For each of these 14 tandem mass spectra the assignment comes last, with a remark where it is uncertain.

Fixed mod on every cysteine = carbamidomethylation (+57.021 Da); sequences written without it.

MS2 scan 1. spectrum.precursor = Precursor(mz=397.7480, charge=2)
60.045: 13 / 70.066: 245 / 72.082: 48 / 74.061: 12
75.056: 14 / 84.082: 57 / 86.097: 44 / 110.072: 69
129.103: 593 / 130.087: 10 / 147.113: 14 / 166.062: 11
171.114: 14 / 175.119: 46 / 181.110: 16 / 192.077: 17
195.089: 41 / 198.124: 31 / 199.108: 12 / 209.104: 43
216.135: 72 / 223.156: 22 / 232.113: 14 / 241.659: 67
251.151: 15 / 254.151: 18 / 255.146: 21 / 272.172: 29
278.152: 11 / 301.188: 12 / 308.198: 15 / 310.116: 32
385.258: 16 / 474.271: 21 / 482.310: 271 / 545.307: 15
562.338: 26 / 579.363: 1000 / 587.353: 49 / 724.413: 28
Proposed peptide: SKPPLPR (probable)
Peak labels: 175.119 -> y_1 +R; 272.172 -> y_2 +P; 385.258 -> y_3 +L; 482.310 -> y_4 +P; 241.659 -> y_4++; 579.363 -> y_5 +P; 216.135 -> b_2 +SK; 255.146 -> y_2-NH3; 562.338 -> y_5-NH3; 198.124 -> b_2-H2O; 199.108 -> b_2-NH3; 60.045 -> a_1; 308.198 -> int PPL; 70.066 -> imm. P; 84.082 -> imm. K-NH3; 86.097 -> imm. L/I

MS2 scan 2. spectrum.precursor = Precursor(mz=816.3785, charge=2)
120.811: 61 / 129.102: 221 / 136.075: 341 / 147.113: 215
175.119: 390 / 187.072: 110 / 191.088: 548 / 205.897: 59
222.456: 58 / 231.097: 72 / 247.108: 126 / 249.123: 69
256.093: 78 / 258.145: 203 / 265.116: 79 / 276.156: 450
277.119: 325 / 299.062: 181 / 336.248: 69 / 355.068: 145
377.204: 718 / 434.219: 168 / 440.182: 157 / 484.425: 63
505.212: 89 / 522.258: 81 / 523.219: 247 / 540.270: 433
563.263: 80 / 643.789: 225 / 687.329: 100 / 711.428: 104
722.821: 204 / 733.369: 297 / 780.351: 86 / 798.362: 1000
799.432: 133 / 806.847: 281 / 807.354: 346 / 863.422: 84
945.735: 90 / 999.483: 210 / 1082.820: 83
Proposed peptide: unknown

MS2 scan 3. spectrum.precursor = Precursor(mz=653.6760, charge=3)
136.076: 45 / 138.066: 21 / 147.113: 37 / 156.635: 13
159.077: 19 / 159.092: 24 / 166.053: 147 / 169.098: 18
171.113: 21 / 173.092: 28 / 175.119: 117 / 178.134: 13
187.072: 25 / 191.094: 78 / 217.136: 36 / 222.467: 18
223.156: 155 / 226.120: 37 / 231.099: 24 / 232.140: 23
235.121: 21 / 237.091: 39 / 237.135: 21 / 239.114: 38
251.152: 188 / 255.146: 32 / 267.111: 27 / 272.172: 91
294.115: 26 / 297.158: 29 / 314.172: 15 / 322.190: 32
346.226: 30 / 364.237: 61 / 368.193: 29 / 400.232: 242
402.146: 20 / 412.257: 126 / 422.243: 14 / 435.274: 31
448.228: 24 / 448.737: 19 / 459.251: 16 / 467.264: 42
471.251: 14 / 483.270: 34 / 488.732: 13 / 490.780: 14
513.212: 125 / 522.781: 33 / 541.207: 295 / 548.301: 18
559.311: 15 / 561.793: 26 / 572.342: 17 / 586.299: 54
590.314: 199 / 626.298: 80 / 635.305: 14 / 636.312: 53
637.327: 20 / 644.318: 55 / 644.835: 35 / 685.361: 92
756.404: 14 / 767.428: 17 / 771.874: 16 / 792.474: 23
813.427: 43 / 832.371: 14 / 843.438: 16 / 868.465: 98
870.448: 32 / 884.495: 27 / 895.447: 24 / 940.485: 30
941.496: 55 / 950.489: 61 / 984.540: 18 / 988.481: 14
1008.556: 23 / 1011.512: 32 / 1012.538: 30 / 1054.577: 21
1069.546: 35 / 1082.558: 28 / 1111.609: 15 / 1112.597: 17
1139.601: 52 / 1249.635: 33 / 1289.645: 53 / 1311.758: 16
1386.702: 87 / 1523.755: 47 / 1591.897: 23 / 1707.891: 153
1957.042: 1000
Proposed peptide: no peptide assigned

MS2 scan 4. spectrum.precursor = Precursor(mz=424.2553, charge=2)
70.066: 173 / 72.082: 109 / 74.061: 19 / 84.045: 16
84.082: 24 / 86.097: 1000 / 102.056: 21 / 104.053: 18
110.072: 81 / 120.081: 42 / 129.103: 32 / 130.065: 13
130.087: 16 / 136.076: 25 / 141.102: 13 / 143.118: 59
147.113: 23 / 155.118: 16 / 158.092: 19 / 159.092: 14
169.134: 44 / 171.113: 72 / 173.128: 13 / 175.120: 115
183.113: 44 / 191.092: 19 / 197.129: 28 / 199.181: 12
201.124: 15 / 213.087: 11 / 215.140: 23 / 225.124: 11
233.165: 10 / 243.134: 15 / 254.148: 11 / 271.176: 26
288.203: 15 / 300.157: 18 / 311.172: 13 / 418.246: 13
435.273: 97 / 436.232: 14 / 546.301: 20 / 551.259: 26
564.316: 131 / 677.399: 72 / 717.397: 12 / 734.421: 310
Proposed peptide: LGLEFLR (confident)
Peak labels: 175.120 -> y_1 +R; 288.203 -> y_2 +L; 435.273 -> y_3 +F; 564.316 -> y_4 +E; 677.399 -> y_5 +L; 734.421 -> y_6 +G; 171.113 -> b_2 +LG; 158.092 -> y_1-NH3; 271.176 -> y_2-NH3; 418.246 -> y_3-NH3; 546.301 -> y_4-H2O; 717.397 -> y_6-NH3; 143.118 -> a_2; 215.140 -> int LE-CO; 225.124 -> int LE-H2O; 243.134 -> int LE; 300.157 -> int GLE; 84.045 -> imm. E-H2O; 86.097 -> imm. L/I; 102.056 -> imm. E; 120.081 -> imm. F

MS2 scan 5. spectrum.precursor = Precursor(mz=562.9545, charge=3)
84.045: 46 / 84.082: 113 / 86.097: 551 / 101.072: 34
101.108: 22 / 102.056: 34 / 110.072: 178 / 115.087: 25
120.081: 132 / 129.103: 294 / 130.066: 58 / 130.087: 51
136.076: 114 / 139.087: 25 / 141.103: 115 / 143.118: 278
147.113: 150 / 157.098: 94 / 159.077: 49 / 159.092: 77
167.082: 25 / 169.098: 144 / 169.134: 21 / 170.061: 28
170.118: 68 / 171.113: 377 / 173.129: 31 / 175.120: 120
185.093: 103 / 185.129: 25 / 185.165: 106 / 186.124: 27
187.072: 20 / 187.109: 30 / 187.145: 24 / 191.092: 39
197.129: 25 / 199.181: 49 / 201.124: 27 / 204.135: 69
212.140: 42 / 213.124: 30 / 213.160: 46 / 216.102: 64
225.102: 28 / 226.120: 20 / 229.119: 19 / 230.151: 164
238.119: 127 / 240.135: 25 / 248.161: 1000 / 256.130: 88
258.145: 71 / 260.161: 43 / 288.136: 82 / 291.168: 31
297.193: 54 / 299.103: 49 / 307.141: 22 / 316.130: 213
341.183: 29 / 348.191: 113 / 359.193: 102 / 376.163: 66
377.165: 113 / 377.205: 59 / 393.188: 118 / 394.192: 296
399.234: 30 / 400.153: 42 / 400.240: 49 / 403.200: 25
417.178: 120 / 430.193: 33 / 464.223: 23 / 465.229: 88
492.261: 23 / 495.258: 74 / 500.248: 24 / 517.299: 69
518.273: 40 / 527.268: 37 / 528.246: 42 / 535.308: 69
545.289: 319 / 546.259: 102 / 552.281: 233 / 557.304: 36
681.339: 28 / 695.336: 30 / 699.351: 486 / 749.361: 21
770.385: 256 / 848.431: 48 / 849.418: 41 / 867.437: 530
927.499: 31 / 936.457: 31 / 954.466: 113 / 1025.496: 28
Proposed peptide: not identified

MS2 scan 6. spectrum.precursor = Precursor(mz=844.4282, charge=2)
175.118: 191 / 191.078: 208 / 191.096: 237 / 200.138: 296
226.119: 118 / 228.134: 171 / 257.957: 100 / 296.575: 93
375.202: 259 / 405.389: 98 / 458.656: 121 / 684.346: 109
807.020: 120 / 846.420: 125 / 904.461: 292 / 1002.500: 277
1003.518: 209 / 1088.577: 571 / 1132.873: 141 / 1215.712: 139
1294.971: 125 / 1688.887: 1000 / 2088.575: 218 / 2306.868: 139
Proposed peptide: no confident match

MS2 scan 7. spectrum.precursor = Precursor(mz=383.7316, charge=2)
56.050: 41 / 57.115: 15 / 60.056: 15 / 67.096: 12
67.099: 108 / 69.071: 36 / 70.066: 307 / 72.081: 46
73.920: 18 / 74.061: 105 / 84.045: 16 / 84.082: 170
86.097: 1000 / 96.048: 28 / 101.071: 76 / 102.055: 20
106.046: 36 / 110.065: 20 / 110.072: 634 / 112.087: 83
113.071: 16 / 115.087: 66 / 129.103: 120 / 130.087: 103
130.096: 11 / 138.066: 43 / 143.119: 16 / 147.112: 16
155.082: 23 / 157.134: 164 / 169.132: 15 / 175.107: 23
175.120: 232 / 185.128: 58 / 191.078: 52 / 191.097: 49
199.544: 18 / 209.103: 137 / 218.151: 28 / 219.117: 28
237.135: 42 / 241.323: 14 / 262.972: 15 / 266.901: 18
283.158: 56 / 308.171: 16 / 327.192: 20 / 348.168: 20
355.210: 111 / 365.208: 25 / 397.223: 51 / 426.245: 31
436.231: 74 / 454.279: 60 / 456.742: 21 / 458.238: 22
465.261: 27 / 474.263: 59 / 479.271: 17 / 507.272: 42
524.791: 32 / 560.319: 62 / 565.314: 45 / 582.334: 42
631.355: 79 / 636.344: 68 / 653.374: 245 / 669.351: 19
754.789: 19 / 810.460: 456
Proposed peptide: IAQVHAK (probable)
Peak labels: 147.112 -> y_1 +K; 218.151 -> y_2 +A; 355.210 -> y_3 +H; 454.279 -> y_4 +V; 582.334 -> y_5 +Q; 653.374 -> y_6 +A; 327.192 -> y_6++; 185.128 -> b_2 +IA; 129.103 -> y_1-H2O; 130.087 -> y_1-NH3; 565.314 -> y_5-NH3; 283.158 -> y_5-NH3++; 636.344 -> y_6-NH3; 157.134 -> a_2; 209.103 -> int HA; 237.135 -> int VH; 308.171 -> int VHA; 436.231 -> int AQVH; 72.081 -> imm. V; 84.045 -> imm. Q-NH3; 84.082 -> imm. K-NH3; 86.097 -> imm. L/I; 101.071 -> imm. Q; 110.072 -> imm. H

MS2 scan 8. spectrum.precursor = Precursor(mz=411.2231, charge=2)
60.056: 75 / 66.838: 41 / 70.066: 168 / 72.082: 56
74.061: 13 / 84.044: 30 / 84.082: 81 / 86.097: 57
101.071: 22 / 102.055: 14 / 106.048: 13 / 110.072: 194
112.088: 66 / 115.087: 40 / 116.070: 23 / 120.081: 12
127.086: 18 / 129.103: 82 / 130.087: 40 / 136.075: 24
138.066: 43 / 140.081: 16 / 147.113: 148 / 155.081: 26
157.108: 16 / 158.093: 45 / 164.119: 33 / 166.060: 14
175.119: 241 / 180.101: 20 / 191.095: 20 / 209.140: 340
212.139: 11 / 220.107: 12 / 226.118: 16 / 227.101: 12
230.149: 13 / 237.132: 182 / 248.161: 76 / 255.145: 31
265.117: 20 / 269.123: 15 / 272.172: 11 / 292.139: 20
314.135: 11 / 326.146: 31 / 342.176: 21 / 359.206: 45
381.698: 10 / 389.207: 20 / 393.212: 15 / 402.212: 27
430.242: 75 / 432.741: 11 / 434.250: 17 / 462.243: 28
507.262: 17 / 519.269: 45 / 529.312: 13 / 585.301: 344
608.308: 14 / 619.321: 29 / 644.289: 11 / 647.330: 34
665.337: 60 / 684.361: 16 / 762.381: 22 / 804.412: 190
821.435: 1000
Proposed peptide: RGTFGQR (probable)
Peak labels: 175.119 -> y_1 +R; 507.262 -> y_4 +FGQ; 608.308 -> y_5 +T; 665.337 -> y_6 +G; 462.243 -> b_4; 519.269 -> b_5 +G; 647.330 -> b_6 +Q; 157.108 -> y_1-H2O; 158.093 -> y_1-NH3; 434.250 -> a_4; 402.212 -> p-H2O++; 821.435 -> p; 74.061 -> imm. T; 84.044 -> imm. Q-NH3; 101.071 -> imm. Q; 112.088 -> imm. R-NH3; 120.081 -> imm. F

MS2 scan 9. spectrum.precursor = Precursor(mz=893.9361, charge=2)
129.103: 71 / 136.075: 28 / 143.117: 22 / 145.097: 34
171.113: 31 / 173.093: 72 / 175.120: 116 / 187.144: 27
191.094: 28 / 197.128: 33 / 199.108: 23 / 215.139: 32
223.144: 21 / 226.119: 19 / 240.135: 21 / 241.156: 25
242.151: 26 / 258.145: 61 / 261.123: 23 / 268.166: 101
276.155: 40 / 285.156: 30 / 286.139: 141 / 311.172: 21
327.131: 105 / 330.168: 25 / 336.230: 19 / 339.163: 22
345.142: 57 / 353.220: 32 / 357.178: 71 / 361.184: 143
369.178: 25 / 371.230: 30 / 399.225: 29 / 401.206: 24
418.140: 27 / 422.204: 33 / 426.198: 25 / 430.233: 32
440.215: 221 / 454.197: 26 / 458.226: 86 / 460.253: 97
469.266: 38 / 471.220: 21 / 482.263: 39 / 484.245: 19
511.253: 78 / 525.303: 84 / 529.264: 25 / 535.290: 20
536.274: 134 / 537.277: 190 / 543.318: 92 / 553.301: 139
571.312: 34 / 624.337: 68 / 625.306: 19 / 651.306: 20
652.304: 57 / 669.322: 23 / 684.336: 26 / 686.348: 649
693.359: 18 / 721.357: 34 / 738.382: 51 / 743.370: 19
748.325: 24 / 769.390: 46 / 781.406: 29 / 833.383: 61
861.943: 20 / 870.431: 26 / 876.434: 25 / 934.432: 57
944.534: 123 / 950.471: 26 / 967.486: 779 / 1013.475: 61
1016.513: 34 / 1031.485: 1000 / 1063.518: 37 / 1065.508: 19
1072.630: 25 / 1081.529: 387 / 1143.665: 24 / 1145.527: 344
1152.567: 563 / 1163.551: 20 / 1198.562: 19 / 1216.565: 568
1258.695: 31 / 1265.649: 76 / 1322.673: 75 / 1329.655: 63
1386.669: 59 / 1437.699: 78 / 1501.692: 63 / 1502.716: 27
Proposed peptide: no reliable match

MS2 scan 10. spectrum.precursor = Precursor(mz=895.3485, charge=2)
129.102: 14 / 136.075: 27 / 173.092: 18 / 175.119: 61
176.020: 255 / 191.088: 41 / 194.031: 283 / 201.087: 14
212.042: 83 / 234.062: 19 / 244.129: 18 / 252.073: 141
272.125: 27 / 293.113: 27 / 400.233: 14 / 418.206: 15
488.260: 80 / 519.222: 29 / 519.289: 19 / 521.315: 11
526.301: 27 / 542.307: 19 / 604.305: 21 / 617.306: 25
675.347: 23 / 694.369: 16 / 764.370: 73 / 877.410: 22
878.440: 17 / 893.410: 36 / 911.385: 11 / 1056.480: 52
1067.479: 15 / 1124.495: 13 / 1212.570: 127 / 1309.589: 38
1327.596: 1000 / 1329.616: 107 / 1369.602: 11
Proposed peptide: unidentified

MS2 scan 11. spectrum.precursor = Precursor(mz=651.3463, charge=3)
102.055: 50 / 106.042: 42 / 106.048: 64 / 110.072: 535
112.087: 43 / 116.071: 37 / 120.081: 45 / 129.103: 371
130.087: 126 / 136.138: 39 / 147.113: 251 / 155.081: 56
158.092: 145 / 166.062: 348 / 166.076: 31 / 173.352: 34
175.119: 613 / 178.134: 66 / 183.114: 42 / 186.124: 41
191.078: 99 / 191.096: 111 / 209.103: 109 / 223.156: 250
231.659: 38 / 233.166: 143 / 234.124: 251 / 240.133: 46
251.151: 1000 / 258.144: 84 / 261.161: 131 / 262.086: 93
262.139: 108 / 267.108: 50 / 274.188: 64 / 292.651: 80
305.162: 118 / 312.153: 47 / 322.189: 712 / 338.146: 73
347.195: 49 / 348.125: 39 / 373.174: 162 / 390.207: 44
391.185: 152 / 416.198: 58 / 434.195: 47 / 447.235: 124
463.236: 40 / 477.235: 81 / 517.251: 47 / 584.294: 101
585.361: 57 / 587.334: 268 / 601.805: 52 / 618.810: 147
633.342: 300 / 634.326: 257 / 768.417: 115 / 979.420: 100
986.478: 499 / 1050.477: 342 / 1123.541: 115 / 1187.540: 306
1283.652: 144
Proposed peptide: unassigned

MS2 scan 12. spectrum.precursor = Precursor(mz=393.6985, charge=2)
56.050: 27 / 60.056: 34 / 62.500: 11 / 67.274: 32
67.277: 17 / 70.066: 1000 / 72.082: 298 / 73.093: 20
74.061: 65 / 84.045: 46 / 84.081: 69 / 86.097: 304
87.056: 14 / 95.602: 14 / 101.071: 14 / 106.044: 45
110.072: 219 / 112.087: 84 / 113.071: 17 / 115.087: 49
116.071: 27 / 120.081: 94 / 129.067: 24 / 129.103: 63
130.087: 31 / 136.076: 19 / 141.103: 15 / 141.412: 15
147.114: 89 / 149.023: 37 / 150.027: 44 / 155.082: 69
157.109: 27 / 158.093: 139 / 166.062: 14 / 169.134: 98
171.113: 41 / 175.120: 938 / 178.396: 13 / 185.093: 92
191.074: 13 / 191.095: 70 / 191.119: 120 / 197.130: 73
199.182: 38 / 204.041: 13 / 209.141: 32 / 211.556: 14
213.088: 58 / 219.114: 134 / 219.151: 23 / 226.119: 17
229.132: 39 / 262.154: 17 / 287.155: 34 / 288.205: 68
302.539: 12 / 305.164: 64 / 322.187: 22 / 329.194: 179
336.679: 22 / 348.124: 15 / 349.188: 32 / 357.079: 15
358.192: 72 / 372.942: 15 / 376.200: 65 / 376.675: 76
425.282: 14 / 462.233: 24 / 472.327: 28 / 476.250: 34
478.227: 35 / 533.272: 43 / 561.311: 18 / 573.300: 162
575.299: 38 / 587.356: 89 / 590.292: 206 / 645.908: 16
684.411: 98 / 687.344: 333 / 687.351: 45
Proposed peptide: not identified

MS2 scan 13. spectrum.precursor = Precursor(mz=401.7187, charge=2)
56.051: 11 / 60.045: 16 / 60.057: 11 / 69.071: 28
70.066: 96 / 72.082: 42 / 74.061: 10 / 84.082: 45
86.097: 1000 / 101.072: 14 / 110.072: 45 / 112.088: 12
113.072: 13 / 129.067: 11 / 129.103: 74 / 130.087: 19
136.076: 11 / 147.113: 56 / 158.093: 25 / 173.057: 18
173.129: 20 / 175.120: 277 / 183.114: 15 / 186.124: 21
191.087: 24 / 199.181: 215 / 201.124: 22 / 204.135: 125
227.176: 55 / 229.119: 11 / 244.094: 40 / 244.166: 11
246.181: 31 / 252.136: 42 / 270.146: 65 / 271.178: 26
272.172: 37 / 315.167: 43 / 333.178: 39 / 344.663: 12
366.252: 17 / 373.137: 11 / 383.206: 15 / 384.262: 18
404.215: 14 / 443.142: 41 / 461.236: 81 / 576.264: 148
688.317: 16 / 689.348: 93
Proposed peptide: ILDGAEGK (confident)
Peak labels: 147.113 -> y_1 +K; 204.135 -> y_2 +G; 333.178 -> y_3 +E; 404.215 -> y_4 +A; 461.236 -> y_5 +G; 576.264 -> y_6 +D; 689.348 -> y_7 +L; 227.176 -> b_2 +IL; 129.103 -> y_1-H2O; 130.087 -> y_1-NH3; 186.124 -> y_2-H2O; 315.167 -> y_3-H2O; 199.181 -> a_2; 101.072 -> int GA-CO; 129.067 -> int GA; 173.057 -> int DG; 201.124 -> int LD-CO; 229.119 -> int LD; 244.094 -> int DGA; 373.137 -> int DGAE; 84.082 -> imm. K-NH3; 86.097 -> imm. L/I

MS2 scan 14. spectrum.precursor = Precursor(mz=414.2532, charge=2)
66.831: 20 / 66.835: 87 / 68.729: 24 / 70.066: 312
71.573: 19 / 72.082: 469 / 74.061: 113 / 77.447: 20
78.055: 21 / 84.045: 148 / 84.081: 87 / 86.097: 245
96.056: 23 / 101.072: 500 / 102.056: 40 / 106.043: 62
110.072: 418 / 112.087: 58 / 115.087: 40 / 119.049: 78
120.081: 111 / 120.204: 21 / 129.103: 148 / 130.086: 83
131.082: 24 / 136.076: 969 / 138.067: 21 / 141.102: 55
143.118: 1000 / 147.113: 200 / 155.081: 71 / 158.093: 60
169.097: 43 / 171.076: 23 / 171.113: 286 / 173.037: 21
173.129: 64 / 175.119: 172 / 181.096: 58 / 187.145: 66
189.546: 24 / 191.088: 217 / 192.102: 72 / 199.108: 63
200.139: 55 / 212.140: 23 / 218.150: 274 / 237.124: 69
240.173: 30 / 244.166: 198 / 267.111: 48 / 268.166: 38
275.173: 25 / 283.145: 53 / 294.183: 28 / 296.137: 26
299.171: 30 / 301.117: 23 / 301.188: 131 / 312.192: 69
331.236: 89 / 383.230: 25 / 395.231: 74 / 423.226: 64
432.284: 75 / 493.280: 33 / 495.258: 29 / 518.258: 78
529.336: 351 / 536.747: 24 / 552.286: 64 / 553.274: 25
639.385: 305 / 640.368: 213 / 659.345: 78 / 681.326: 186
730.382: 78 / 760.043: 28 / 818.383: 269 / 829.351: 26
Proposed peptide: AVQPTIAK (probable)
Peak labels: 147.113 -> y_1 +K; 218.150 -> y_2 +A; 331.236 -> y_3 +I; 432.284 -> y_4 +T; 529.336 -> y_5 +P; 171.113 -> b_2 +AV; 299.171 -> b_3 +Q; 129.103 -> y_1-H2O; 130.086 -> y_1-NH3; 200.139 -> y_2-H2O; 639.385 -> y_6-H2O; 640.368 -> y_6-NH3; 143.118 -> a_2; 294.183 -> int PTI-H2O; 312.192 -> int PTI; 383.230 -> int PTIA; 70.066 -> imm. P; 72.082 -> imm. V; 74.061 -> imm. T; 84.045 -> imm. Q-NH3; 84.081 -> imm. K-NH3; 86.097 -> imm. L/I; 101.072 -> imm. Q

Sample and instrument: Sample species: Streptomyces rimosus subsp. rimosus. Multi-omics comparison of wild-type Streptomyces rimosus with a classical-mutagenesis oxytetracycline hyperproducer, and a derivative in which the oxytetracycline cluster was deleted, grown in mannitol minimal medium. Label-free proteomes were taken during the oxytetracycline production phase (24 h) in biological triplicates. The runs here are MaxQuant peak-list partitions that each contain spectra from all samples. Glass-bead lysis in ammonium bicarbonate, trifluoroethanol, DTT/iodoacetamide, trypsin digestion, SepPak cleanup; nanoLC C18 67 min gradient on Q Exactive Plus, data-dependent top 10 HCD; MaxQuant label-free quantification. Proteins were digested with trypsin. Processing: isotope clusters collapsed and converted to charge 1; other peaks left as measured.